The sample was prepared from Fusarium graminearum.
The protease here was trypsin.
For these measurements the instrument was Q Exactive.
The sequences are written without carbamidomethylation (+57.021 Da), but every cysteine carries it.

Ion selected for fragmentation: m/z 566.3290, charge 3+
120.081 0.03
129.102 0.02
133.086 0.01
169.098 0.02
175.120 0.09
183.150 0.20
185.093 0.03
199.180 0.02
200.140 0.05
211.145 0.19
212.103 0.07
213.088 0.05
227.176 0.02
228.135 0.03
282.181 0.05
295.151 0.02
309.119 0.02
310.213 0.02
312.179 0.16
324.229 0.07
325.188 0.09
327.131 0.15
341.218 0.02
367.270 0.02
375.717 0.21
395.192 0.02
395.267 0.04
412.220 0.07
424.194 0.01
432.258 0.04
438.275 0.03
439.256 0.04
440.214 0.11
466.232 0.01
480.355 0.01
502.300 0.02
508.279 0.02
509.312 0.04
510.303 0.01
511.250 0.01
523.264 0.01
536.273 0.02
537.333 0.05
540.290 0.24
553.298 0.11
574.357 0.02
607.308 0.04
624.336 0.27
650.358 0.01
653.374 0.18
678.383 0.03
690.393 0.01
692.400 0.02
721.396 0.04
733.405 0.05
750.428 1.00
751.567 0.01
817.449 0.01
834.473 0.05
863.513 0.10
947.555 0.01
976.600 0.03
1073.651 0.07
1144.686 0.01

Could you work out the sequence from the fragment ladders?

In neutral form, the 3+ precursor at m/z 566.3290 has a mass of 1695.965 Da.

Beginning at water plus a proton (19.018), read the y ions from the C-terminus:
y1 175.120: +156.102 = R
y2 312.179: +137.059 = H
y4 540.290: +228.111 = a gap, perhaps D + L/I, or E + V, or M + P
y5 653.374: +113.084 = L/I
y6 750.428: +97.054 = P
y7 863.513: +113.085 = L/I
y8 976.600: +113.087 = L/I
y9 1073.651: +97.051 = P
y10 1144.686: +71.035 = A
Intact peptide (MH+) less the final y ion: 552.29 = an unresolved gap

In the b series, reading runs from the N-terminus and begins at a proton (1.007):
b2 213.088: +212.081 = a gap, perhaps D + P
b3 327.131: +114.043 = N
b4 440.214: +113.083 = L/I
b5 553.298: +113.084 = L/I
b6 624.336: +71.038 = A
b7 721.396: +97.060 = P
b8 834.473: +113.077 = L/I
b9 947.555: +113.082 = L/I

That gives [gap 212.081]NLLAPLLPL[gap 228.111]HR; these steps do not settle the rest. Each L may be isoleucine.

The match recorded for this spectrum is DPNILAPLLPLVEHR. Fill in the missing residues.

DP weighs 212.080, for the gap of 212.081.
VE weighs 228.111, for the gap of 228.111.
Peptide mass: 1695.967 Da (calculated).

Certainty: 99%
Fragment matches:
175.120,y1
312.179,y2
540.290,y4
653.374,y5
750.428,y6
375.717,y6²⁺
863.513,y7
432.258,y7²⁺
976.600,y8
1073.651,y9
537.333,y9²⁺
1144.686,y10
213.088,b2
327.131,b3
440.214,b4
553.298,b5
624.336,b6
721.396,b7
834.473,b8
947.555,b9
295.151,y2-NH3
424.194,y3-NH3
523.264,y4-NH3
733.405,y6-NH3
309.119,b3-H2O
536.273,b5-NH3
607.308,b6-NH3
817.449,b8-NH3
185.093,a2
412.220,a4
169.098,AP internal
183.150,PL-CO internal
199.180,IL-CO internal
200.140,NI-CO internal
211.145,PL internal
212.103,PN internal
227.176,IL internal
228.135,NI internal
282.181,LAP internal
310.213,PLV internal
324.229,PLL internal
325.188,PNI internal
341.218,NIL internal
395.267,ILAP internal
438.275,PNIL internal
439.256,PLVE internal
509.312,PNILA internal